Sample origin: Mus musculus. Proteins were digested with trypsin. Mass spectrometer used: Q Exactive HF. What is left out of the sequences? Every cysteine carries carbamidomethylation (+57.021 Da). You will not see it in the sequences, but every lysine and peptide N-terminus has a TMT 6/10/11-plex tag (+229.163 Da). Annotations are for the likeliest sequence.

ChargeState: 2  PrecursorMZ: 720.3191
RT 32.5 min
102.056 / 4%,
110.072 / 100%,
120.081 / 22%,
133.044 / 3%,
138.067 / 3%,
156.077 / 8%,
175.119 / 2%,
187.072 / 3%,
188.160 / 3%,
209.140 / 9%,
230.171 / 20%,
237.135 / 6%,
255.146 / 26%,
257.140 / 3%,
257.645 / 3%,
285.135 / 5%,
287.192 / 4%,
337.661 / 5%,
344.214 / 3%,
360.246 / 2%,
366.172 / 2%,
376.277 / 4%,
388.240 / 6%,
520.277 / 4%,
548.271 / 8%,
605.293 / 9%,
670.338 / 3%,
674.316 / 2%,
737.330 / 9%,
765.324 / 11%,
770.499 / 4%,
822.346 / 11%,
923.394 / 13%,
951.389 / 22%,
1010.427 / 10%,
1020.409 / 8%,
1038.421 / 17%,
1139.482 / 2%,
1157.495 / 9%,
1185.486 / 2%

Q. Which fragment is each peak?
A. {"y2": 255.15, "b1": 287.19, "b2": 388.24, "b3": 548.27, "b4": 605.29, "b5": 765.32, "b6": 822.35, "b7": 951.39, "b8": 1038.42, "b9": 1185.49, "y2-H2O": 237.14, "b8-H2O": 1020.41, "a2": 360.25, "a3": 520.28, "a5": 737.33, "a7": 923.39, "a8": 1010.43, "a9": 1157.50, "internal GE": 187.07, "internal FH-CO": 257.14, "internal FH": 285.14, "immonium E": 102.06, "immonium H": 110.07, "immonium F": 120.08, "immonium C(cam)": 133.04, "cleaved tag": 230.17}

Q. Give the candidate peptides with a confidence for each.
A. GTCGCGESFHV [confident]

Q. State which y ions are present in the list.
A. y2.

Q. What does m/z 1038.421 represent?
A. The m/z 1038.421 peak is b8, meaning the first 8 residues (GTCGCGES), charge 1+.

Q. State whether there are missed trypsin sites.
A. No missed cleavages.